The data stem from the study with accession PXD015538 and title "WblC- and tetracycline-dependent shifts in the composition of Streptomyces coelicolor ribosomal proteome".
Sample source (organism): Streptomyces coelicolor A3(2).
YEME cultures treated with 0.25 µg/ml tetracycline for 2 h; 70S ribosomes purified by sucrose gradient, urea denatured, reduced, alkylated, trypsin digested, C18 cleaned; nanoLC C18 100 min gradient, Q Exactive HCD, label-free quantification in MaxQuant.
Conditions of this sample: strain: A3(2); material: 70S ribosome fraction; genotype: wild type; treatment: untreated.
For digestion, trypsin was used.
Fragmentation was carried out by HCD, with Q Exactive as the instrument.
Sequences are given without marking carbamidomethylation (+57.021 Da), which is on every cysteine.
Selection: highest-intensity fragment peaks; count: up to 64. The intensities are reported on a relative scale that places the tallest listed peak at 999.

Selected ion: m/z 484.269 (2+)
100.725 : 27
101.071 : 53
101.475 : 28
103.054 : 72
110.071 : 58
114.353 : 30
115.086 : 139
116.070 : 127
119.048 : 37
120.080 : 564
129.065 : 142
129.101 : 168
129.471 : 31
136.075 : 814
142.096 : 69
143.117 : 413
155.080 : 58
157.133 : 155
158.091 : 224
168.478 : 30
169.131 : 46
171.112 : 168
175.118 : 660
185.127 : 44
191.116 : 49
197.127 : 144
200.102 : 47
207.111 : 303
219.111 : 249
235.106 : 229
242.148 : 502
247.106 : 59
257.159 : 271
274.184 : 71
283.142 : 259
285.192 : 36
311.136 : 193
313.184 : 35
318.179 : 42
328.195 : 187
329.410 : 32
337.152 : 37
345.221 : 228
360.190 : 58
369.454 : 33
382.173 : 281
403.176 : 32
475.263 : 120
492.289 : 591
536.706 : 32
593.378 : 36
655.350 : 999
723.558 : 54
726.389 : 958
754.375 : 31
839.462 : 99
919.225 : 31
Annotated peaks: 175.118 (y1 +R), 274.184 (y2 +V), 345.221 (y3 +A), 492.289 (y4 +F), 655.350 (y5 +Y), 726.389 (y6 +A), 839.462 (y7 +L), 129.065 (b2 +AG), 242.148 (b3 +L), 313.184 (b4 +A), 158.091 (y1-NH3), 257.159 (y2-NH3), 328.195 (y3-NH3), 101.071 (a2), 285.192 (a4), 475.263 (parent-H2O++), 143.117 (int GL-CO), 157.133 (int LA-CO), 171.112 (int GL), 185.127 (int LA), 191.116 (int FA-CO), 207.111 (int AY-CO), 219.111 (int FA), 235.106 (int AY), 283.142 (int YF-CO), 311.136 (int YF), 318.179 (int FAV), 382.173 (int AYF), 120.080 (imm. F), 136.075 (imm. Y)
Leading candidate: AGLAYFAVR, probability 0.99
Explained intensity: 85%
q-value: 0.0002
Protein: Transferase (SCO1759, Q9EWW7)
Protein positions: 135-143
Taxon: Streptomyces coelicolor